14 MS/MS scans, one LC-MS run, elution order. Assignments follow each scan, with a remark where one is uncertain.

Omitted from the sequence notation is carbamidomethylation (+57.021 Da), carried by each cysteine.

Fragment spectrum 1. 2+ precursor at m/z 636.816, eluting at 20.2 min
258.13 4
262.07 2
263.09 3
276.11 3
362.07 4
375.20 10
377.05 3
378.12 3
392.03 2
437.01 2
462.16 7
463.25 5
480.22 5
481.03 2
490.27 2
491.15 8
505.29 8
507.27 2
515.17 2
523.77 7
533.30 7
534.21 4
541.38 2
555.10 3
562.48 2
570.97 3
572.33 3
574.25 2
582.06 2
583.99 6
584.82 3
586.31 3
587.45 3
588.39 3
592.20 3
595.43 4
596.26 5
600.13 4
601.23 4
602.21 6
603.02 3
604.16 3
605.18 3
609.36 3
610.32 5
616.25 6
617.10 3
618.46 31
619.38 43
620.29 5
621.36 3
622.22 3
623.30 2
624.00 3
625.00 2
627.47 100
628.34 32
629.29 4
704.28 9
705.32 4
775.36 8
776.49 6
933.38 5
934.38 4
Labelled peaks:
* 262.07 = y2
* 377.05 = y3
* 378.12 = b4-H2O
* 480.22 = b5-NH3
* 481.03 = b5-NH3 13C
* 505.29 = y5
* 616.25 = y6-NH3
* 622.22 = b7-NH3
* 627.47 = parent-H2O²⁺
* 704.28 = y7
* 705.32 = y7 13C
* 775.36 = y8
* 933.38 = y10
* 934.38 = y10 13C
Ranking: {"QPIGTAAQGADDK picked at isotope +1": "99%"}

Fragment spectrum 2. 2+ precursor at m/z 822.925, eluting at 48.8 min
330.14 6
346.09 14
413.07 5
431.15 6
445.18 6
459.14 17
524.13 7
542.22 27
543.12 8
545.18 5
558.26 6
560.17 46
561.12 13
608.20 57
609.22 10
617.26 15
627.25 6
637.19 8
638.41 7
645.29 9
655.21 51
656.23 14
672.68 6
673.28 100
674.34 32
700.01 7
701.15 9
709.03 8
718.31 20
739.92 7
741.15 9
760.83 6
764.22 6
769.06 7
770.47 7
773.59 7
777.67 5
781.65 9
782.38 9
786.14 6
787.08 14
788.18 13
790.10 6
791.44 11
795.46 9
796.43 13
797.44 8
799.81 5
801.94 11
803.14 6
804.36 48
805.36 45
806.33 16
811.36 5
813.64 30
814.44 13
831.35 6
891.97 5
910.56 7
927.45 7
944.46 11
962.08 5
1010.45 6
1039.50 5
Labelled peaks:
* 445.18 = y5-H2O
* 542.22 = y6-H2O
* 560.17 = y6
* 561.12 = y6 13C
* 617.26 = y7
* 673.28 = a7
* 709.03 = y15²⁺
* 718.31 = y8
* 796.43 = b8-H2O
* 797.44 = b8-H2O 13C
* 831.35 = y9
* 910.56 = b9-NH3
* 944.46 = y10
* 1010.45 = b10-H2O
* 1039.50 = y11-H2O
Ranking: {"VETGSNLLITGPN(+0.98)GSGK": "85%", "something else": "15%"}

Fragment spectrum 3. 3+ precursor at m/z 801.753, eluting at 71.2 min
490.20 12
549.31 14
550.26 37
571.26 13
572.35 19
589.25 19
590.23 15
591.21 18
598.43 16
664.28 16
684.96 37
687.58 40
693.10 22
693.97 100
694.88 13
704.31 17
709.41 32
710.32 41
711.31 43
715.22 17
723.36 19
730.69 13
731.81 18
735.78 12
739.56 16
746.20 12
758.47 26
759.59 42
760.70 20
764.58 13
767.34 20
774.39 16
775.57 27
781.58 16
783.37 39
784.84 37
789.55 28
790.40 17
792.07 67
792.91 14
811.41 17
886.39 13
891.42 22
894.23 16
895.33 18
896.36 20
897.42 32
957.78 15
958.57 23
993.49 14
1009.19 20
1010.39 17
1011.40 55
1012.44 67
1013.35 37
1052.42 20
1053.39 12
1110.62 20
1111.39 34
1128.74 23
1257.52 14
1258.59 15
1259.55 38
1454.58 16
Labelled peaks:
* 550.26 = y12²⁺
* 572.35 = b14-H2O²⁺
* 687.58 = y7 or b17²⁺
* 723.36 = b18²⁺
* 886.39 = y9
* 993.49 = b24²⁺
* 1128.74 = b27²⁺
* 1454.58 = y17
Ranking: {"TPASPPSPAAAAAAAAAAAAQQAAAQAK picked at isotope +1": "50%", "something else": "50%"}

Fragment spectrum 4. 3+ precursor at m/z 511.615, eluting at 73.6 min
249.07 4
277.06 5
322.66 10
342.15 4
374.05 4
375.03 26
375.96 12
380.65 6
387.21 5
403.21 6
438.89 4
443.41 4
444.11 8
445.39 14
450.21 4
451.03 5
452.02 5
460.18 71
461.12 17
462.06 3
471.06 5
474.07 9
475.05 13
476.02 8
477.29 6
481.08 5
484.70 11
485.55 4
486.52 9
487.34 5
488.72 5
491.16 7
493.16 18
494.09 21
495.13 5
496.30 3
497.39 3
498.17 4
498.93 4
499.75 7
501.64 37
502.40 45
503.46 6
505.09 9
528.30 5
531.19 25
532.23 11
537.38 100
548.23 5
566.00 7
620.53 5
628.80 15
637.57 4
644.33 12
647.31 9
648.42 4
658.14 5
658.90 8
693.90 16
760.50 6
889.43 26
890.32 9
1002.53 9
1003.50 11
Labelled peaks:
* 249.07 = a2
* 277.06 = b2
* 322.66 = y7²⁺
* 380.65 = b7²⁺
* 387.21 = y8²⁺
* 403.21 = y4
* 444.11 = y9²⁺
* 445.39 = b8²⁺
* 460.18 = y5
* 461.12 = y5 13C
* 501.64 = b9²⁺
* 528.30 = b10-H2O²⁺
* 531.19 = y6
* 532.23 = y6 13C
* 537.38 = b10²⁺
* 548.23 = b5
* 628.80 = y13²⁺
* 644.33 = y7
* 647.31 = b6
* 648.42 = b6 13C
* 693.90 = b14²⁺
* 760.50 = b7
* 889.43 = b8
* 890.32 = b8 13C
* 1002.53 = b9
Ranking: {"YLAAEVLELAGNAAK": "99%"}

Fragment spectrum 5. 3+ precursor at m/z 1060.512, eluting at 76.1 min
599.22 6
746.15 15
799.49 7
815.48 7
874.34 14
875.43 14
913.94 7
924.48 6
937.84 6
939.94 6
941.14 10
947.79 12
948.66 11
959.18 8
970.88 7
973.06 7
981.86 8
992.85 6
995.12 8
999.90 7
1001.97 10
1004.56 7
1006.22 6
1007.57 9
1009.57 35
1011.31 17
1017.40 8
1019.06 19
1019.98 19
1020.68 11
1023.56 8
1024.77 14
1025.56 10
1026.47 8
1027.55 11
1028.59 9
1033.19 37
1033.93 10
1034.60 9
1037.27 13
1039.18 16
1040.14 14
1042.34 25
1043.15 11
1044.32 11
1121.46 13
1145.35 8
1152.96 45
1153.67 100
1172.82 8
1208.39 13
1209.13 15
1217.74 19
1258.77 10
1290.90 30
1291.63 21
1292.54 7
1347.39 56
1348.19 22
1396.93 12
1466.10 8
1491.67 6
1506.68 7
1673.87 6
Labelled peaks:
* 599.22 = b5
* 874.34 = b7
* 913.94 = b17²⁺
* 947.79 = y17²⁺
* 1004.56 = y18²⁺
* 1039.18 = b19²⁺
* 1152.96 = y21²⁺
* 1290.90 = y23²⁺
* 1347.39 = y24²⁺
* 1396.93 = y25²⁺
* 1506.68 = y13
Ranking: {"CPEVLFQPSLIGMEAPGIHETTYNSIM(+15.99)K picked at isotope +1": "70%", "CPEVLFQ(+0.98)PSLIGMEAPGIHETTYNSIM(+15.99)K": "5%", "CPEVLFQ(+0.98)PSIIGMEAPGIHETTYNSIM(+15.99)K": "5%", "something else": "20%"}

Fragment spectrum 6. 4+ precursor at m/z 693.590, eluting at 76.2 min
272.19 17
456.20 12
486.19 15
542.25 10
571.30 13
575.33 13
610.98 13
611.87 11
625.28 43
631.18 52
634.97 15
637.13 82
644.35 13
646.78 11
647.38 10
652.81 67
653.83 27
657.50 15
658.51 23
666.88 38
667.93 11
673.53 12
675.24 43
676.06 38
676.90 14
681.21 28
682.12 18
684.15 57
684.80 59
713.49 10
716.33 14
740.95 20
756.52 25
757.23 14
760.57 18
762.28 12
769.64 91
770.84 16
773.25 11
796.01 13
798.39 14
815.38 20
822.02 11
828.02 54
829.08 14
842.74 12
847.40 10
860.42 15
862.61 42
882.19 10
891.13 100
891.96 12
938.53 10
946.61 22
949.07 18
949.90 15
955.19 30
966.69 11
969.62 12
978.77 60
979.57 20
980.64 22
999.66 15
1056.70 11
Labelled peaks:
* 272.19 = y2
* 486.19 = y4
* 571.30 = b5-NH3
* 652.81 = y16³⁺
* 716.33 = y6 or b7
* 773.25 = y7
* 798.39 = b8-NH3
* 815.38 = b8
* 978.77 = y16²⁺
* 999.66 = b17²⁺
* 1056.70 = y18²⁺
Ranking: {"QVFNVAGVPIEWEEHYVGTEVDPR picked at isotope +1": "40%", "something else": "60%"}

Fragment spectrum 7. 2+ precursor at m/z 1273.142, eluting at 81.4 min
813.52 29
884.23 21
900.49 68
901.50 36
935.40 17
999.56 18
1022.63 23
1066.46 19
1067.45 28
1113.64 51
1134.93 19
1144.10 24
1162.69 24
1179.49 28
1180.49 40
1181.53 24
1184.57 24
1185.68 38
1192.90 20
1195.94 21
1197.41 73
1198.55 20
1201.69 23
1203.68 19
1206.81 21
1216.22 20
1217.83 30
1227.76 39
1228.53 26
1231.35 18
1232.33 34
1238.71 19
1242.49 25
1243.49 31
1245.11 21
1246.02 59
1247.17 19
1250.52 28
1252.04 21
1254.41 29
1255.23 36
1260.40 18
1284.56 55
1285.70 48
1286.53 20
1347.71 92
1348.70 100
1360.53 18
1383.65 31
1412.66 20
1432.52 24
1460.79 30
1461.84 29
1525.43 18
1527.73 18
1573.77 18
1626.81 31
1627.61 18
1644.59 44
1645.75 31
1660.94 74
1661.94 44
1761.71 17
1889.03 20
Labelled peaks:
* 813.52 = y7
* 884.23 = b8
* 900.49 = y8
* 901.50 = y8 13C
* 999.56 = y9
* 1066.46 = b10-H2O
* 1067.45 = b10-NH3
* 1113.64 = y10
* 1179.49 = b11-H2O
* 1184.57 = y11
* 1347.71 = y12
* 1360.53 = b12
* 1460.79 = y13
* 1461.84 = y13 13C
* 1527.73 = b14-H2O
* 1573.77 = y14
* 1626.81 = b15-H2O
* 1660.94 = y15
* 1661.94 = y15 13C
Ranking: {"NPDDNTQVSLIYANVSPDDILLK picked at isotope +1": "90%"}

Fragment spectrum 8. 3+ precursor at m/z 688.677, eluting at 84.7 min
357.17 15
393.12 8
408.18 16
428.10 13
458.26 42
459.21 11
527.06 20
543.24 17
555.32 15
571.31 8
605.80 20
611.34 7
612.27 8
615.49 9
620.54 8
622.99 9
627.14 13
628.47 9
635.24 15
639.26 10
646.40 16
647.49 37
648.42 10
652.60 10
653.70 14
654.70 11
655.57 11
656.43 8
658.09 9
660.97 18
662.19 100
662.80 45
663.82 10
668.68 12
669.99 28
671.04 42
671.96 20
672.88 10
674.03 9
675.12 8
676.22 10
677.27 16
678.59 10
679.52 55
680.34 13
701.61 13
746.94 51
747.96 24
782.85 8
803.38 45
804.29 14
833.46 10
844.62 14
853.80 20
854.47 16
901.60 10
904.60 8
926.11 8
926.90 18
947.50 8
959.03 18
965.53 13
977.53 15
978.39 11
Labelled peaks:
* 357.17 = y3
* 458.26 = y4
* 459.21 = y4 13C
* 543.24 = y9²⁺
* 571.31 = y5
* 647.49 = b10²⁺
* 746.94 = b12²⁺
* 803.38 = b13²⁺
* 853.80 = b14²⁺
Ranking: {"FEELCADLWEQALTPIK picked at isotope +1": "75%", "something else": "25%"}

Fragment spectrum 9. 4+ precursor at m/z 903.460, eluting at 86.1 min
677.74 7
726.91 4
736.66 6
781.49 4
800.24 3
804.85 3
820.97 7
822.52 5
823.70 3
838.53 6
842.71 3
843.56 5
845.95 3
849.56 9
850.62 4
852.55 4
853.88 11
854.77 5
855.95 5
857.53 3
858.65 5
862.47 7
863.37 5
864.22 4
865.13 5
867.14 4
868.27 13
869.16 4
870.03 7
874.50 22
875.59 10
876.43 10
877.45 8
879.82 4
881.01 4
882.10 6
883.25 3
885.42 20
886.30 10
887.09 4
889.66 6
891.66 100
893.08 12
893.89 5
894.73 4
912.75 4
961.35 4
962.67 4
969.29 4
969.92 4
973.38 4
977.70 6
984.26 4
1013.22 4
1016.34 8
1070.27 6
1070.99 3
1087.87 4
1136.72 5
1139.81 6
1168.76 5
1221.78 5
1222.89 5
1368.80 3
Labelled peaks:
* 874.50 = y8
* 875.59 = y8 13C
Ranking: {"GLCTAIATHCPNALVNMISNPVNSTVPIAAEVFK picked at isotope +1": "55%", "something else": "45%"}

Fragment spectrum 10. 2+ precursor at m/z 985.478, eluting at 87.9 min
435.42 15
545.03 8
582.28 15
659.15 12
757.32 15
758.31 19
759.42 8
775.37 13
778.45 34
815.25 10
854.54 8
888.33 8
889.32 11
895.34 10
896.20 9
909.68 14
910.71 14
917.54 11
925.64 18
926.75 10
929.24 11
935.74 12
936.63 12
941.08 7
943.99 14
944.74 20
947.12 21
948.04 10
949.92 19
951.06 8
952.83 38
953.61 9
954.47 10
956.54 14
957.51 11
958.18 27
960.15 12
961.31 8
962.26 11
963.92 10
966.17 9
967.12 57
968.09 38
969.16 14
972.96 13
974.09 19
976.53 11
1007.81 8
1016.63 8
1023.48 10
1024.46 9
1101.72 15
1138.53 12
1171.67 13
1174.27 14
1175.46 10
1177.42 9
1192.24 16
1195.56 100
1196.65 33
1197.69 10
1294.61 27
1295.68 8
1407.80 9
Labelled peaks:
* 435.42 = y3
* 545.03 = b5-H2O
* 582.28 = y4
* 659.15 = b6-NH3
* 757.32 = b7-H2O
* 758.31 = b7-NH3
* 759.42 = b7-NH3 13C
* 775.37 = b7
* 778.45 = y6
* 815.25 = b8-NH3
* 909.68 = y7
* 976.53 = parent-H2O²⁺
* 1023.48 = y8
* 1138.53 = y9
* 1195.56 = y10
* 1196.65 = y10 13C
* 1294.61 = y11
* 1295.68 = y11 13C
* 1407.80 = y12
Ranking: {"EGNFDLVGN(+0.98)NMPVFFIR": "65%", "EGNFDLVGNN(+0.98)MPVFFIR": "35%"}
The fragments leave the site open.

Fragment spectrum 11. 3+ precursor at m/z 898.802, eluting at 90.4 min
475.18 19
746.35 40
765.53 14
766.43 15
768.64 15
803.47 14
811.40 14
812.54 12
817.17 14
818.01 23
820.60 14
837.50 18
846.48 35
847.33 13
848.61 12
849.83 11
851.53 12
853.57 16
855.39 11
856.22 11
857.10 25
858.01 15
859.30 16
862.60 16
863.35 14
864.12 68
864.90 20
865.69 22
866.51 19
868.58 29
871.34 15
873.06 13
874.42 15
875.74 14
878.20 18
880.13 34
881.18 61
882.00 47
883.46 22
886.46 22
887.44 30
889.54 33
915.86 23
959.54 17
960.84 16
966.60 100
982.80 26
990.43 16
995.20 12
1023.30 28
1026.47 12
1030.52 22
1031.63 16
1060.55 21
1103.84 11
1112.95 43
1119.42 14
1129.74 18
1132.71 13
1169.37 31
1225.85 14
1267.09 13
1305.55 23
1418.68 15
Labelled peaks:
* 818.01 = b14²⁺
* 846.48 = y8
* 847.33 = y8 13C
* 855.39 = y23³⁺
* 868.58 = b15²⁺
* 959.54 = y9
* 982.80 = b17²⁺
* 990.43 = y18²⁺
* 1026.47 = b18²⁺
* 1060.55 = y10
* 1112.95 = y20²⁺
* 1169.37 = y21²⁺
* 1225.85 = y22²⁺
Ranking: {"MLLLDEPTNHLDIETIDSLAEALK": "85%", "something else": "15%"}

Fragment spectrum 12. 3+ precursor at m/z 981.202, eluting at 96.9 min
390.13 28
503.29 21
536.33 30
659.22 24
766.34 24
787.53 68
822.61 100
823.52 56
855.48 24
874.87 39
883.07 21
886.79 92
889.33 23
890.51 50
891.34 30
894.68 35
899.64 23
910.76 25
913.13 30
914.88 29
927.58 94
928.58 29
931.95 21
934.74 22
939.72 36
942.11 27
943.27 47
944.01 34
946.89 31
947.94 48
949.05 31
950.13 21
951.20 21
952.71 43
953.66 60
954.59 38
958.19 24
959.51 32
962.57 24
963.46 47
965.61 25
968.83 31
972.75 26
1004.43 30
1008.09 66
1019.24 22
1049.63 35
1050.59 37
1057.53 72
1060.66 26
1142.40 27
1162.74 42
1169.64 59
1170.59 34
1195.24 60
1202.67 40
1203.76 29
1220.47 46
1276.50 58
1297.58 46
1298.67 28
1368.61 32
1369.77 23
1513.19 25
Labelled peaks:
* 390.13 = y3
* 503.29 = y4
* 659.22 = y6
* 787.53 = y15²⁺
* 822.61 = y7
* 823.52 = y7 13C
* 886.79 = y17²⁺
* 890.51 = b16²⁺
* 899.64 = a8
* 927.58 = b8
* 928.58 = b8 13C
* 934.74 = y18-H2O²⁺
* 946.89 = b17²⁺
* 1004.43 = b19²⁺
* 1008.09 = y19²⁺
* 1049.63 = y10
* 1057.53 = y20²⁺
* 1060.66 = b20²⁺
* 1142.40 = b21²⁺
* 1162.74 = y11
* 1169.64 = b10
* 1170.59 = b10 13C
* 1220.47 = b23²⁺
Ranking: {"LLEPVYLVEIQAPENALGGIYGVLN(+0.98)QK": "75%", "LLEPVYLVEIQAPENALGGIYGVLNQ(+0.98)K": "20%"}
The fragments leave the site open.

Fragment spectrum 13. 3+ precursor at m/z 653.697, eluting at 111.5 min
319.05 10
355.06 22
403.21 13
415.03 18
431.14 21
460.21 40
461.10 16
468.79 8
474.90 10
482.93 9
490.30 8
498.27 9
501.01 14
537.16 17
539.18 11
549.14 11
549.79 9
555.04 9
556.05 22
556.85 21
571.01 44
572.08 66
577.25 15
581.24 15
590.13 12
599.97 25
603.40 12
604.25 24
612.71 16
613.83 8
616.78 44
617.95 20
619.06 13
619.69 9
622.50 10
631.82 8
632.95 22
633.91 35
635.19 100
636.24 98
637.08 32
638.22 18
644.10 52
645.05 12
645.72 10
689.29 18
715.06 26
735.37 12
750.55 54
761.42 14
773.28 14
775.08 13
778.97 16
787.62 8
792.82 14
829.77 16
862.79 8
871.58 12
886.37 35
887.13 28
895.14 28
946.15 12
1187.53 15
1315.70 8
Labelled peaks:
* 403.21 = y4
* 460.21 = y5
* 461.10 = y5 13C
* 537.16 = b10²⁺
* 644.10 = y7
* 645.05 = y7 13C
* 689.29 = b6
* 715.06 = b13²⁺
* 750.55 = b14²⁺
* 773.28 = y8
* 778.97 = b15²⁺
* 871.58 = b17²⁺
* 886.37 = y9
* 895.14 = y17²⁺
* 1315.70 = b12
Ranking: {"AVLEYLAAELLELAGNAAK": "90%"}

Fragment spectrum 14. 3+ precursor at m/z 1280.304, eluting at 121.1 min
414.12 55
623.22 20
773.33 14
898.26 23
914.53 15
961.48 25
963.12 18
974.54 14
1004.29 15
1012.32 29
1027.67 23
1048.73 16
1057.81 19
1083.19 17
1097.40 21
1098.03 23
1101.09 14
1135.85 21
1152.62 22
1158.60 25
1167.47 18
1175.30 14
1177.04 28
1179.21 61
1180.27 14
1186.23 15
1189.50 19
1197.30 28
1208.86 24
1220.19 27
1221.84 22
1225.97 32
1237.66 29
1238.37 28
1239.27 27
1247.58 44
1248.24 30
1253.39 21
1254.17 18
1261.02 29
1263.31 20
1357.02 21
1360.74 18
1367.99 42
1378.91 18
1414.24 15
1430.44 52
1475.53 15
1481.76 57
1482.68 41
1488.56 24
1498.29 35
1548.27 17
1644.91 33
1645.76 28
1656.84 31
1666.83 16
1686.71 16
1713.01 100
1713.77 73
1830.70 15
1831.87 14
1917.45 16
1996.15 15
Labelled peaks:
* 414.12 = y4
* 623.22 = b6
* 961.48 = y18²⁺
* 1004.29 = y19²⁺
* 1012.32 = b9
* 1098.03 = y21²⁺
* 1179.21 = y22²⁺
* 1237.66 = b11-H2O
* 1357.02 = y25²⁺
* 1481.76 = b13
* 1482.68 = b13 13C
* 1644.91 = b14
* 1645.76 = b14 13C
* 1713.01 = b31²⁺
* 1830.70 = b16
* 1831.87 = b16 13C
Ranking: {"DPDPVVFLENELLYGESFPVSDEVLDSSFALPIGK picked at isotope +1": "55%", "DPDPVVFLEN(+0.98)ELLYGESFPVSDEVLDSSFALPIGK": "5%", "something else": "40%"}
The 1 Da shift has two readings: isotope or deamidation.

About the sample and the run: Digested with trypsin. The peptide ions were fragmented by CID. Fragment masses are of low resolution, good to about 0.5 m/z.